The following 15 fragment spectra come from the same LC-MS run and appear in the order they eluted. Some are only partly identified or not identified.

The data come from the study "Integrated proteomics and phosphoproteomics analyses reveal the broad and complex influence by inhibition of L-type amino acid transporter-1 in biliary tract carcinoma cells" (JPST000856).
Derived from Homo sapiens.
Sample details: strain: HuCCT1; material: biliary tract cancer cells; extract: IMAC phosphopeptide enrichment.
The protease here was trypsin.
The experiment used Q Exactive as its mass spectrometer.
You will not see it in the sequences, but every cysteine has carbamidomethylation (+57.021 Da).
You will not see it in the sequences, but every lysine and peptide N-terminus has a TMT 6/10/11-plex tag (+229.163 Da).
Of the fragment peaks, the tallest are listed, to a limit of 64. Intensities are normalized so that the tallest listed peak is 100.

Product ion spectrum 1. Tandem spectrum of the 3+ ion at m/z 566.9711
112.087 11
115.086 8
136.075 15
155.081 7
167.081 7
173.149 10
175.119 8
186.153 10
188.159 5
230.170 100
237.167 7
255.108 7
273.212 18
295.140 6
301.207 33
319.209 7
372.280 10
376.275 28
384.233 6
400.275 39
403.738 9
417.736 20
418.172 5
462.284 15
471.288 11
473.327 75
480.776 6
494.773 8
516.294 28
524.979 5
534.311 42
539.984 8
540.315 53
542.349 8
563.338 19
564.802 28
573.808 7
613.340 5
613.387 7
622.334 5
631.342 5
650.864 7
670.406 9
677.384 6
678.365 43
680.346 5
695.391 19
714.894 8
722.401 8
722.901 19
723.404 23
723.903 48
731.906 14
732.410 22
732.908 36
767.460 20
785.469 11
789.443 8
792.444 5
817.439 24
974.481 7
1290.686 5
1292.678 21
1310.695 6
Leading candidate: AVYDRPGAS[Phospho]PK
Match confidence: confident, 99%
Formula: C67[13C]8H122N17[15N]2O23P; Mass error: +0.4 ppm; Organism: Homo sapiens; Measured neutral mass: 1697.891 Da
Explained peaks: 230.170 [intact tag]; 473.327 [y2]; 678.365 [b4]; 534.311 [parent-H3PO4+++]; 400.275 [b2]; 301.207 [b1]; 564.802 [b9-H3PO4++]; 376.275 [y1]; 817.439 [b5-NH3]; 417.736 [b5++]; 767.460 [y6-H3PO4]; 563.338 [b3]; 273.212 [a1]; 136.075 [imm. Y]; 462.284 [y7-H3PO4++]; 112.087 [imm. R-NH3]; 372.280 [a2]; 670.406 [y5-H3PO4]; 542.349 [y3-H3PO4]; 494.773 [b7++]; 155.081 [internal PG]; 613.387 [y4-H3PO4]; 650.864 [y10-H3PO4++]; 237.167 [y2++]; 384.233 [y6-H3PO4++]

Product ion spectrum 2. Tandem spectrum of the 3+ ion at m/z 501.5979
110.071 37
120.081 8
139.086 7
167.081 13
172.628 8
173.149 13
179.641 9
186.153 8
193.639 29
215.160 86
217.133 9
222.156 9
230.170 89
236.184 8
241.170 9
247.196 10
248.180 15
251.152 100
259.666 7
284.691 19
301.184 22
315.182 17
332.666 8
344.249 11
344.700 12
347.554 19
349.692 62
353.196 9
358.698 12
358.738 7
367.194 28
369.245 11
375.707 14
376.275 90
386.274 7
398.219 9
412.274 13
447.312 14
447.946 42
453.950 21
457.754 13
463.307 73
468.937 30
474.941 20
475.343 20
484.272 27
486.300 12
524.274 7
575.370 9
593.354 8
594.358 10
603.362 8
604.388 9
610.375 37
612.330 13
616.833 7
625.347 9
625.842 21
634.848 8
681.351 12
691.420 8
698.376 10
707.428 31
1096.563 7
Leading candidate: RDQS[Phospho]PFSK
Match confidence: confident, 99%
Formula: C57[13C]8H106N15[15N]2O21P; Mass error: +1.5 ppm; Organism: Homo sapiens; Measured neutral mass: 1501.772 Da
Explained peaks: 251.152 [b2++]; 376.275 [y1]; 230.170 [intact tag]; 463.307 [y2]; 349.692 [b4-H3PO4++]; 610.375 [y3]; 707.428 [y4]; 468.937 [parent-H3PO4+++]; 193.639 [b1++]; 484.272 [b2-NH3]; 315.182 [b3++]; 612.330 [b3-NH3]; 698.376 [b4-H3PO4]; 398.219 [b5-H3PO4++]; 593.354 [y3-NH3]; 120.081 [imm. F]; 386.274 [b1]

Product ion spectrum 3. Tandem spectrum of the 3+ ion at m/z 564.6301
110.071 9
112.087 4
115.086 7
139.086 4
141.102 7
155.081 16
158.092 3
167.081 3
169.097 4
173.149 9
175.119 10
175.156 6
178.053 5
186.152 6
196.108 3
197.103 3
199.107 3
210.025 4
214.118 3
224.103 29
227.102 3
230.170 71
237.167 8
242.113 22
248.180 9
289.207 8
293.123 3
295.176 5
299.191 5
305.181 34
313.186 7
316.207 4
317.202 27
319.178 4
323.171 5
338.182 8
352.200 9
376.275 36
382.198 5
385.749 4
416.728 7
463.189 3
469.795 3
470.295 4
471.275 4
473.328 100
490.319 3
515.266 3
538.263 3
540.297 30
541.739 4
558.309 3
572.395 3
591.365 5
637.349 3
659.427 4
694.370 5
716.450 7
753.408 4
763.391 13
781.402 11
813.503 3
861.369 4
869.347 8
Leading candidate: SPGS[Phospho]PGSPGSVPK
Match confidence: fairly confident, 90%
Other contenders: SPGSPGS[Phospho]PGSVPK [doubtful, 5%]
The doubt is over which residue is modified.
Formula: C65[13C]8H121N16[15N]2O25P; Mass error: -0.7 ppm; Organism: Homo sapiens; Measured neutral mass: 1690.868 Da
Explained peaks, assuming the first: 473.328 [y2]; 230.170 [intact tag]; 376.275 [y1]; 540.297 [b4-H3PO4]; 224.103 [internal PGS-H2O]; 317.202 [b1]; 242.113 [internal PGS]; 781.402 [b7-H3PO4]; 289.207 [a1]; 237.167 [y2++]; 716.450 [y5]; 694.370 [b6-H3PO4]; 471.275 [b3]; 861.369 [b7-H2O]; 659.427 [y4]; 637.349 [b5-H3PO4]; 572.395 [y3]; 813.503 [y6]

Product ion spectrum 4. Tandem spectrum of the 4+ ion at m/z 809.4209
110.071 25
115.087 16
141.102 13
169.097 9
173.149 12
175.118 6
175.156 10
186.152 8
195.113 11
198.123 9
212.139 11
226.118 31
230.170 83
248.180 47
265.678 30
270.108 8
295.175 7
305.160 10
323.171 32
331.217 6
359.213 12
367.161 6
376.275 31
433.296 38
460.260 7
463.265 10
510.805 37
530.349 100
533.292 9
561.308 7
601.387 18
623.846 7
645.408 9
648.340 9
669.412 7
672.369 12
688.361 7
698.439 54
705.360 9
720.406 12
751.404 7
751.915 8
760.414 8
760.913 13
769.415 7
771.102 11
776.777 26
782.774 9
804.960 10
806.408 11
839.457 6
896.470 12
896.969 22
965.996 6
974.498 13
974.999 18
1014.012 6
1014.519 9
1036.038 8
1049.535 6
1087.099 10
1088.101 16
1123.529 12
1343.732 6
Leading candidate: ETTSGTSTEPVKN[Deamidated]S[Phospho]SPAPPQPAPGK picked at isotope +1
Match confidence: leaning, 65%
Other contenders: ETTSGTSTEPVKNSS[Phospho]PAPPQPAPGK picked at isotope +2 [doubtful, 15%]
Organism: Homo sapiens; Measured neutral mass: 3233.654 Da (M+1 peak)
Explained peaks, assuming the first: 530.349 [y3]; 230.170 [intact tag]; 698.439 [y5]; 433.296 [y2]; 510.805 [y8++]; 323.171 [internal PPQ]; 376.275 [y1]; 226.118 [internal APG]; 265.678 [y3++]; 896.969 [b13++ isotope]; 974.999 [b15-H3PO4++ isotope]; 601.387 [y4]; 974.498 [b15-H3PO4++]; 896.470 [b13++]; 1123.529 [b9]; 359.213 [b1]; 806.408 [b6]; 705.360 [b5]; 648.340 [b4]; 669.412 [internal PVKN[Deamidated]]; 561.308 [b3]; 460.260 [b2]; 331.217 [a1]

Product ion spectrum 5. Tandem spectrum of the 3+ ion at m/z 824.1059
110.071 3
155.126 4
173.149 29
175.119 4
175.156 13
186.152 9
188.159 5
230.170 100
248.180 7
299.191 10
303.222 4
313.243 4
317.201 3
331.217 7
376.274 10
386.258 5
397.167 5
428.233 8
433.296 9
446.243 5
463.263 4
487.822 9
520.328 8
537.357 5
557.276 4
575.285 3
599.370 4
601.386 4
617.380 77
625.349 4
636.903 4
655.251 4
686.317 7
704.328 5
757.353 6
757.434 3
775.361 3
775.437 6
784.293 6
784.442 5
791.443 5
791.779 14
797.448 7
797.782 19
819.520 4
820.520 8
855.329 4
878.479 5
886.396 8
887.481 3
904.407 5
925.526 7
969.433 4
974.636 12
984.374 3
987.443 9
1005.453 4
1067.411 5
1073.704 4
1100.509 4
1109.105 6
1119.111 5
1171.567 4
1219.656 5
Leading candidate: S[Phospho]EEEAETLAQVKPSGK
Match confidence: confident, 99%
Formula: C95[13C]12H180N22[15N]3O38P; Mass error: -0.6 ppm; Organism: Homo sapiens; Measured neutral mass: 2469.296 Da
Explained peaks: 230.170 [intact tag]; 617.380 [y4]; 791.779 [parent-H3PO4+++ isotope]; 974.636 [y5]; 376.274 [y1]; 433.296 [y2]; 487.822 [y5++]; 987.443 [b7-H3PO4]; 886.396 [b6-H3PO4]; 428.233 [b2-H3PO4]; 520.328 [y3]; 686.317 [b4-H3PO4]; 784.293 [b4]; 757.353 [b5-H3PO4]; 791.443 [parent-H3PO4+++]; 397.167 [b1]; 537.357 [y6++]; 1067.411 [b7-H2O]; 878.479 [b12-H3PO4++]; 1171.567 [b9-H3PO4]; 601.386 [y7++]; 636.903 [y8++]; 1073.704 [y6]; 855.329 [b5]; 599.370 [y4-H2O]; 557.276 [b3-H3PO4]; 655.251 [b3]; 984.374 [b6]

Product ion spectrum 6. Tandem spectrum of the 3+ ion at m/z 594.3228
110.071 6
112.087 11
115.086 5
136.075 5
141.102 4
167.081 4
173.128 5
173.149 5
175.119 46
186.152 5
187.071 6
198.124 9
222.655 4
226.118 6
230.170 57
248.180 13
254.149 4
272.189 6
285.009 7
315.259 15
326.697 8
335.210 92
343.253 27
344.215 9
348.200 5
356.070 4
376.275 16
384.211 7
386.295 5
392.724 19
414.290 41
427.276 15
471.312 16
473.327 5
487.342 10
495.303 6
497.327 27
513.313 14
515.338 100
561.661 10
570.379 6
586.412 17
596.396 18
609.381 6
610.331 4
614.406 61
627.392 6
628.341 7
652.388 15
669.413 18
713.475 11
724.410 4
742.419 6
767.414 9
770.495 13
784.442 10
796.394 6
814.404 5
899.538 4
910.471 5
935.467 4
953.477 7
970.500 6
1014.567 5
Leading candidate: LATVVGEN[Deamidated]GS[Phospho]VLRR
Match confidence: fairly confident, 90%
Formula: C70[13C]4H131N21[15N]O26P; Mass error: +1.0 ppm; Organism: Homo sapiens; Measured neutral mass: 1779.947 Da
Explained peaks: 515.338 [b3]; 335.210 [y6-H3PO4++]; 614.406 [b4]; 230.170 [intact tag]; 175.119 [y1]; 414.290 [b2]; 343.253 [b1]; 497.327 [b3-H2O]; 392.724 [y7-H3PO4++]; 669.413 [y6-H3PO4]; 596.396 [b4-H2O]; 586.412 [a4]; 315.259 [a1]; 427.276 [y3-NH3]; 770.495 [b6]; 713.475 [b5]; 112.087 [imm. R-NH3]; 784.442 [y7-H3PO4]; 561.661 [parent-H3PO4+++]; 487.342 [a3]; 272.189 [y4++]; 970.500 [y9-H3PO4]; 187.071 [internal GE]; 1014.567 [b8]; 386.295 [a2]; 222.655 [y3++]; 899.538 [b7]

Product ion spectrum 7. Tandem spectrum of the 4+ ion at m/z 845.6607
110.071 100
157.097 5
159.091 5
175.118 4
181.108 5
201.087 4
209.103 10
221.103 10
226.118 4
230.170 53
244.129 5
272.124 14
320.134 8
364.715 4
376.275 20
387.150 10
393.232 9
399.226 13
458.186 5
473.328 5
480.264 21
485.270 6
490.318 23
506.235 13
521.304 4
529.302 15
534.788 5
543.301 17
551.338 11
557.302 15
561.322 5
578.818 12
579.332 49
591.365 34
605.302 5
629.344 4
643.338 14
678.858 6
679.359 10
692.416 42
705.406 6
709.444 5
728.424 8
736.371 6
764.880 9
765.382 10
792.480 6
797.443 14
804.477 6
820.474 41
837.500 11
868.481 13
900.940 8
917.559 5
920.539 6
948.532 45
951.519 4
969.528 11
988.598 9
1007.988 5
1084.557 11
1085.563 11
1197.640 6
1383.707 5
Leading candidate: YSVLQQHAEANGVDGVDALDTAS[Phospho]HTNK picked at isotope +1
Match confidence: fairly confident, 90%
Other contenders: YSVLQQHAEAN[Deamidated]GVDGVDALDT[Phospho]ASHTNK [doubtful, 5%]
Formula: C135[13C]8H227N38[15N]2O52P; Organism: Homo sapiens; Measured neutral mass: 3378.614 Da (M+1 peak)
Explained peaks, assuming the first: 110.071 [imm. H]; 230.170 [intact tag]; 579.332 [b3]; 948.532 [b6]; 692.416 [b4]; 820.474 [b5]; 591.365 [y3]; 490.318 [y2]; 480.264 [b2]; 376.275 [y1]; 543.301 [b7++]; 797.443 [y5-H3PO4]; 272.124 [internal AEA]; 643.338 [b9++]; 399.226 [y5-H3PO4++]; 868.481 [y6-H3PO4]; 578.818 [b8++]; 551.338 [a3]; 969.528 [y7-H3PO4]; 1085.563 [y8-H3PO4 isotope]; 1084.557 [y8-H3PO4]; 679.359 [b10++ isotope]; 387.150 [internal DGVD]; 209.103 [internal HA]; 393.232 [b1]; 728.424 [y4]; 920.539 [a6]; 792.480 [a5]; 485.270 [y7-H3PO4++]; 678.858 [b10++]; 1197.640 [y9-H3PO4]; 157.097 [internal GV]; 181.108 [internal HA-CO]; 534.788 [b7-NH3++]; 561.322 [b3-H2O]; 1383.707 [y11-H3PO4]; 201.087 [internal AE]; 364.715 [y4++]

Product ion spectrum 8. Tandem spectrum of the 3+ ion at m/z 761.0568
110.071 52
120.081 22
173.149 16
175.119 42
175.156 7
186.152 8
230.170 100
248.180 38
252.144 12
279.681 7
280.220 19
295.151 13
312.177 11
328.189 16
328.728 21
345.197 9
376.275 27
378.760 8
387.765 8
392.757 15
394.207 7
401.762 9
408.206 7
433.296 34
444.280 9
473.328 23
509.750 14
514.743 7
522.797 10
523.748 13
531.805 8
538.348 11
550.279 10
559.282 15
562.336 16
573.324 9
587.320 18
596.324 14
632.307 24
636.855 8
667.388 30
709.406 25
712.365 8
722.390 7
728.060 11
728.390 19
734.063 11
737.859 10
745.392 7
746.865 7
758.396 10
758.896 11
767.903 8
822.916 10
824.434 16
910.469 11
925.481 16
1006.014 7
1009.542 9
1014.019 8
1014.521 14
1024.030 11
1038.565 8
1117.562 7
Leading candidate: KS[Phospho]QMEEVQDELIHR picked at isotope +1
Match confidence: confident, 99%
Formula: C88[13C]8H161N24[15N]2O33PS; Organism: Homo sapiens; Measured neutral mass: 2280.149 Da (M+1 peak)
Explained peaks: 230.170 [intact tag]; 110.071 [imm. H]; 175.119 [y1]; 667.388 [y5]; 328.728 [b2-H3PO4++]; 728.390 [parent-H3PO4+++ isotope]; 587.320 [b6-H3PO4++]; 392.757 [b3-H3PO4++]; 295.151 [y2-NH3]; 758.896 [b9-H3PO4++ isotope]; 728.060 [parent-H3PO4+++]; 910.469 [y7]; 312.177 [y2]; 538.348 [y4]; 758.396 [b9-H3PO4++]; 822.916 [b10-H3PO4++]; 522.797 [b5-H3PO4++]; 1009.542 [y8]; 636.855 [b7-H3PO4++]

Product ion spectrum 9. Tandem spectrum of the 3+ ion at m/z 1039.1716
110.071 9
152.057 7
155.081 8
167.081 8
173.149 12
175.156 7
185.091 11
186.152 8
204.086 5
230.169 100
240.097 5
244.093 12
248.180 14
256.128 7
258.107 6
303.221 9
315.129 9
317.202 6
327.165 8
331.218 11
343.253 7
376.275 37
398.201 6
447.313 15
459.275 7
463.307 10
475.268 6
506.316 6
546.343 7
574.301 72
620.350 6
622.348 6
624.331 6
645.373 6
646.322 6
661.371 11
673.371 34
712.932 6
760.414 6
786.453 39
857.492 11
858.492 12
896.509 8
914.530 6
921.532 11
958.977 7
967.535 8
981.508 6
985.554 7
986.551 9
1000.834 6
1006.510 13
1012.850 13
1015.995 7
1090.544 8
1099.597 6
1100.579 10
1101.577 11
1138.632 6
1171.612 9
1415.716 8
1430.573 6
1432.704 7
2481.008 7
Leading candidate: TQDVLAQDAAGDNLEMMAPS[Phospho]RGSAK picked at isotope +1
Match confidence: tentative, 50%
Other contenders: TQDVLAQDAAGDNLEMMAPSRGS[Phospho]AK picked at isotope +1 [tentative, 40%]
The doubt is over which residue is modified.
Organism: Homo sapiens; Measured neutral mass: 3114.493 Da (M+1 peak)
Explained peaks, assuming the first: 230.169 [intact tag]; 574.301 [b3]; 786.453 [b5]; 376.275 [y1]; 673.371 [b4]; 447.313 [y2]; 244.093 [internal AGD]; 858.492 [b6 isotope]; 331.218 [b1]; 1101.577 [b8 isotope]; 857.492 [b6]; 1100.579 [b8]; 315.129 [internal AQD]; 1171.612 [b9]; 986.551 [b7 isotope]; 303.221 [a1]; 967.535 [b7-H2O]; 459.275 [b2]; 985.554 [b7]; 958.977 [y17-H3PO4++]; 645.373 [a4]; 258.107 [internal DAA]

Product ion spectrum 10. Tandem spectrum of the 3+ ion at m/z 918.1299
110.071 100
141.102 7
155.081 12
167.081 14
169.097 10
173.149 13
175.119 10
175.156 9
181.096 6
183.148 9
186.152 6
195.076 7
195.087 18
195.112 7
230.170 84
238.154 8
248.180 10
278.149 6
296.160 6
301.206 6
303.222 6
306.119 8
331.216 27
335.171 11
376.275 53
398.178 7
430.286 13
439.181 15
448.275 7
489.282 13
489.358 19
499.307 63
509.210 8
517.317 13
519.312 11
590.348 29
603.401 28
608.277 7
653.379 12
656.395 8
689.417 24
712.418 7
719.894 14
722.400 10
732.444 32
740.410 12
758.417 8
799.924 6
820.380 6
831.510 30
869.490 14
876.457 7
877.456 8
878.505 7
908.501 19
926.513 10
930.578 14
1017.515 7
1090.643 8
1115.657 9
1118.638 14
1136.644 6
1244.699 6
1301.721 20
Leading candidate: TVS[Phospho]PGS[Phospho]VSPIHGQ[Deamidated]GQVVENLK
Match confidence: leaning, 80%
Other contenders: TVS[Phospho]PGSVS[Phospho]PIHGQGQVVENLK picked at isotope +1 [doubtful, 5%]
Organism: Homo sapiens; Measured neutral mass: 2751.368 Da
Explained peaks, assuming the first: 110.071 [imm. H]; 230.170 [intact tag]; 499.307 [b3-H3PO4]; 376.275 [y1]; 732.444 [y4]; 831.510 [y5]; 603.401 [y3]; 331.216 [b1]; 1301.721 [y10]; 489.358 [y2]; 195.087 [internal HG]; 930.578 [y6]; 719.894 [y11++]; 430.286 [b2]; 653.379 [b5-H3PO4]; 155.081 [internal PG]; 1115.657 [y8]; 303.222 [a1]; 1244.699 [y9]; 820.380 [b6-H3PO4]

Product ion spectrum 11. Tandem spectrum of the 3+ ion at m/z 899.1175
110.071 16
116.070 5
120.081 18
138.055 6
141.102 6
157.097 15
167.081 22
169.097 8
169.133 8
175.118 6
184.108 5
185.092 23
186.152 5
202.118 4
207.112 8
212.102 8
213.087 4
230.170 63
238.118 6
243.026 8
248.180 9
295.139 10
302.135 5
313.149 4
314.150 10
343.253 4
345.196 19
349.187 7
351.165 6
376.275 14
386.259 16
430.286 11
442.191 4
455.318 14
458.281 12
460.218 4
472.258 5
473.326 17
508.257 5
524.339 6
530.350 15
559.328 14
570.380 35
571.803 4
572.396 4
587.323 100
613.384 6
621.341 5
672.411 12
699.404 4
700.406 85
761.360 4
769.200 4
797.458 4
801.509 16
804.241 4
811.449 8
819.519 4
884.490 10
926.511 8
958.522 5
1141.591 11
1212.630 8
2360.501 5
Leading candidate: DLELPSQEAPSFQGTES[Phospho]PKP
Match confidence: fairly confident, 90%
Other contenders: DLELPSQEAPSFQGT[Phospho]ESPKP [doubtful, 10%]
The doubt is over which residue is modified.
Formula: C110[13C]8H186N25[15N]2O42P; Mass error: +4.1 ppm; Organism: Homo sapiens; Measured neutral mass: 2694.331 Da
Explained peaks, assuming the first: 587.323 [b3]; 700.406 [b4]; 230.170 [intact tag]; 570.380 [y3]; 185.092 [internal PS]; 167.081 [internal PS-H2O]; 345.196 [b1]; 120.081 [imm. F]; 473.326 [y2]; 157.097 [internal PS-CO]; 455.318 [y2-H2O]; 559.328 [a3]; 672.411 [a4]; 458.281 [b2]; 430.286 [a2]; 1141.591 [b8]; 295.139 [internal PSQ-H2O]; 884.490 [b6]; 169.097 [internal AP]; 926.511 [y7-H3PO4]; 1212.630 [b9]; 141.102 [internal AP-CO]; 116.070 [y1]; 460.218 [internal PSFQ]; 797.458 [b5]; 313.149 [internal PSQ]; 442.191 [internal PSQE]

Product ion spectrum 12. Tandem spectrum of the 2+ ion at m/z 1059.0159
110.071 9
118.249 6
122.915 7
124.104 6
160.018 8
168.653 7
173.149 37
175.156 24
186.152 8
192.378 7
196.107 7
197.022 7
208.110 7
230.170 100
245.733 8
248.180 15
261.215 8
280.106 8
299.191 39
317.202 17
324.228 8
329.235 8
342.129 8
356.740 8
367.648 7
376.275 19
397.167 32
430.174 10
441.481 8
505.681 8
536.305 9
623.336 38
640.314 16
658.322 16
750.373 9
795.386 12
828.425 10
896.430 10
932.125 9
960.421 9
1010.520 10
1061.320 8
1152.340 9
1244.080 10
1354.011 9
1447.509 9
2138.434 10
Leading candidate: SPEDLGLS[Phospho]LTGDSCK
Match confidence: leaning, 80%
Other contenders: S[Phospho]PEDLGLSLTGDSCK [doubtful, 15%]
The doubt is over which residue is modified.
Organism: Homo sapiens; Measured neutral mass: 2116.017 Da
Explained peaks, assuming the first: 230.170 [intact tag]; 623.336 [y3]; 376.275 [y1]; 317.202 [b1]; 658.322 [b4]; 640.314 [b4-H2O]; 795.386 [y5]; 896.430 [y6]; 1010.520 [b8-H3PO4]; 828.425 [b6]; 536.305 [y2]; 342.129 [internal PED]

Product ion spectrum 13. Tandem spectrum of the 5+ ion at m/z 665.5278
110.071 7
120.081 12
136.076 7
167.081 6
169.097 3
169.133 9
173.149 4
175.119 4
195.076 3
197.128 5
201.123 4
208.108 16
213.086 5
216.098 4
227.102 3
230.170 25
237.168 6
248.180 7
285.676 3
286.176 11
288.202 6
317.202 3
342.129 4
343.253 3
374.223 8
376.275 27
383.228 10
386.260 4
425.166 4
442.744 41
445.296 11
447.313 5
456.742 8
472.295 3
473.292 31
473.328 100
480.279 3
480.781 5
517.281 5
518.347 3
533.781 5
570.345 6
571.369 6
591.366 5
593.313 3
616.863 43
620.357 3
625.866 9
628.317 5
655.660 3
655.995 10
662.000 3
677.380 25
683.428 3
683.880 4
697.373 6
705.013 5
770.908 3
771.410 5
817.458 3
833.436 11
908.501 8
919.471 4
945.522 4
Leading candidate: GSVPLS[Phospho]SS[Phospho]PPATHFPDETEITNPVPK picked at isotope +1
Match confidence: doubtful, 20%
Other contenders: GSVPLSS[Phospho]S[Phospho]PPATHFPDETEITNPVPK picked at isotope +1 [doubtful, 10%]; GSVPLSSS[Phospho]PPATHFPDETEIT[Phospho]NPVPK picked at isotope +1 [doubtful, 5%]
The doubt is over which residue is modified.
Measured neutral mass: 3322.603 Da (M+1 peak)
Explained peaks, assuming the first: 473.328 [y2]; 473.292 [b3]; 376.275 [y1]; 230.170 [intact tag]; 120.081 [imm. F]; 445.296 [a3]; 374.223 [b2]; 110.071 [imm. H]; 237.168 [y2++]; 570.345 [b4]; 342.129 [internal PDE]; 683.428 [b5]

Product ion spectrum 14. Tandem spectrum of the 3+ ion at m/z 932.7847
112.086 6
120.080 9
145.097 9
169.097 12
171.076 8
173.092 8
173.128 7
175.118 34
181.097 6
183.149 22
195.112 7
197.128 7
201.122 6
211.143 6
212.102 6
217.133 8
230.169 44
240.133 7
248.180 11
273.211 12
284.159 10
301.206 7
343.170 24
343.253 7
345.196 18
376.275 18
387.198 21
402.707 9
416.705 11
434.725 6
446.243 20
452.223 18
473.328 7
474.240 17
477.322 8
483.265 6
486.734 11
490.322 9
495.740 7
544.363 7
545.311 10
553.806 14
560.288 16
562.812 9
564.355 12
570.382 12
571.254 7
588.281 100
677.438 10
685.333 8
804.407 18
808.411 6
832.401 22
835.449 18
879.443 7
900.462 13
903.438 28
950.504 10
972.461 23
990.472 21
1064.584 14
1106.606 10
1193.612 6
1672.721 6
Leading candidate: DENPFASLTATSQPIAAAARS[Phospho]PDR picked at isotope +1
Match confidence: fairly confident, 85%
Formula: C113[13C]4H189N33[15N]O43P; Organism: Homo sapiens; Measured neutral mass: 2795.332 Da (M+1 peak)
Explained peaks: 588.281 [b3]; 230.169 [intact tag]; 175.118 [y1]; 903.438 [b6]; 972.461 [b7-H2O]; 183.149 [internal PI-CO]; 832.401 [b5]; 990.472 [b7]; 387.198 [y3]; 446.243 [a2]; 804.407 [a5]; 345.196 [b1]; 474.240 [b2]; 560.288 [a3]; 553.806 [y11-H3PO4++]; 1106.606 [y11-H3PO4]; 120.080 [imm. F]; 145.097 [internal TA-CO]; 685.333 [b4]; 173.092 [internal TA]; 173.128 [internal SL-CO]; 571.254 [b3-NH3]; 112.086 [imm. R-NH3]; 211.143 [internal PI]; 201.122 [internal SL]; 212.102 [internal NP]

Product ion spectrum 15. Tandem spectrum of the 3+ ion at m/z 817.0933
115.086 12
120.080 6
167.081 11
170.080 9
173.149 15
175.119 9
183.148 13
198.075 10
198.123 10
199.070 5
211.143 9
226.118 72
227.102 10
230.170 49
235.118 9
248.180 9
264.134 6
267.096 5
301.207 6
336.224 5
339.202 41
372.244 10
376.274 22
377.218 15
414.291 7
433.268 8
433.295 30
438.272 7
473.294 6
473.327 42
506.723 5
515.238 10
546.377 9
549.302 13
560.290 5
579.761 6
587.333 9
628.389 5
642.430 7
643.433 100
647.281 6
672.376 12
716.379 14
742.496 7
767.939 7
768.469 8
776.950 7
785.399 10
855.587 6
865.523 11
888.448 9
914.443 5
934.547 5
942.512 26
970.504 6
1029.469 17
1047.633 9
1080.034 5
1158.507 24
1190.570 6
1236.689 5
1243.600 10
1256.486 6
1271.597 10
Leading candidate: ALEESESSQLIS[Phospho]PPLAQAIR picked at isotope +1
Match confidence: fairly confident, 90%
Formula: C100[13C]4H176N26[15N]O38P; Organism: Homo sapiens; Measured neutral mass: 2448.258 Da (M+1 peak)
Explained peaks: 230.170 [intact tag]; 672.376 [b4]; 865.523 [y8]; 888.448 [b6]; 175.119 [y1]; 1047.633 [y10-H3PO4]; 768.469 [y7]; 433.268 [y8++]; 414.291 [b2]; 1190.570 [b9]; 301.207 [b1]; 934.547 [y9-H3PO4]